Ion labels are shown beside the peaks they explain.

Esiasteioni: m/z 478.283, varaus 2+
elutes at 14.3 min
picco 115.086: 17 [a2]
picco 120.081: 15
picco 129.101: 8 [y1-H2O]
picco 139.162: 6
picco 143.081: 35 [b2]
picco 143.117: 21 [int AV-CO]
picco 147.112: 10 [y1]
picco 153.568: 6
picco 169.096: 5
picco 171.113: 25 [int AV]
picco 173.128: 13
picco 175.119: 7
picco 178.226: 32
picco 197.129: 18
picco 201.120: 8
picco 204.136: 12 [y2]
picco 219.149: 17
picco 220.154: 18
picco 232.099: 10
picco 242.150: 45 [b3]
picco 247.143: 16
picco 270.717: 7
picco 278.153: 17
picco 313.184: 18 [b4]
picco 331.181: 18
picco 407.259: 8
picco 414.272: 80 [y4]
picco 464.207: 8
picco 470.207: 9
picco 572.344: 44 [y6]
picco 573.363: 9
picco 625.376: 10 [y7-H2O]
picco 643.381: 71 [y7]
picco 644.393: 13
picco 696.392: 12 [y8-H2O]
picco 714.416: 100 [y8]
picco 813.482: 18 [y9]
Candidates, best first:
1. AAVAAGTPLGK, 0.99
Modified residues: none
Intensity explained: 67%
Bonds covered: 7 of 10
Protein match: Uncharacterized protein (I4F81_010022, A0ACC3CC38)
Position in protein: 125-135
Measured neutral mass: 954.551 Da
Stretches of unproven order: G6-T7, P8-L9

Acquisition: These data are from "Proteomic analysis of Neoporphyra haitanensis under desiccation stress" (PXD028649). The material is from Pyropia haitanensis. Experimental condition: material: thalli; treatment: hydrated (control). Protein cleavage by trypsin. The measurements used Orbitrap Fusion Lumos as the mass spectrometer and HCD for fragmentation.